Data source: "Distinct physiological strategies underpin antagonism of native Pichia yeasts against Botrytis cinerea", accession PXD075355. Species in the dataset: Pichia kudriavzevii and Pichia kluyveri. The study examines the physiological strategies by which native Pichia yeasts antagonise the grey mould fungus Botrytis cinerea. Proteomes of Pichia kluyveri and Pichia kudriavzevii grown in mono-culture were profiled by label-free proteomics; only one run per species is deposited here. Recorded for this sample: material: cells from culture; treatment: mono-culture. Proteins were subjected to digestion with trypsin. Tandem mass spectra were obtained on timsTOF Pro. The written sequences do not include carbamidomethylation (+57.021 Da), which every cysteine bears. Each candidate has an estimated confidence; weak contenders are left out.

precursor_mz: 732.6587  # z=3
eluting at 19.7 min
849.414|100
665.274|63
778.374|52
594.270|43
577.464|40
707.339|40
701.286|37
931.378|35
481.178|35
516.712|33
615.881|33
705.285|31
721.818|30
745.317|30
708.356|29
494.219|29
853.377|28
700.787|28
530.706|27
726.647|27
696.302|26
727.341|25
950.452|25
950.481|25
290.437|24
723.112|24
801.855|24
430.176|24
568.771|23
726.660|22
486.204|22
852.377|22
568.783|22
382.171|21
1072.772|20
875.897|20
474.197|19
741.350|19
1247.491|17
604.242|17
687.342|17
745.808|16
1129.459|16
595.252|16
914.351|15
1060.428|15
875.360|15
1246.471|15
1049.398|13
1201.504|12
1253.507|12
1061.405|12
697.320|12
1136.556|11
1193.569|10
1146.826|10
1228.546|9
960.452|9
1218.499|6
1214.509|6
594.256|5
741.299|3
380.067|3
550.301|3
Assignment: EYHNAVCGEWTAALTDCAK [99%]
Chemical formula: C93H138N26O32S2; Precursor error: +6.0 ppm; Cleavages seen: 9 of 18; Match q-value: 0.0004
Fragment assignments:
mz,ion
430.176,b3
474.197,GEWT internal
530.706,b9^2
568.771,y10^2
594.256,y5
665.274,b11-18^2
696.302,b6-18
700.787,b12-18^2
701.286,b12-17^2
707.339,y6
726.647,precursor-18^3
745.317,b13^2
778.374,y7
801.855,b14^2
849.414,y8
852.377,b15^2
914.351,b8-17
931.378,b8
950.452,y9
1060.428,b9
1136.556,y10
1218.499,a10
1246.471,b10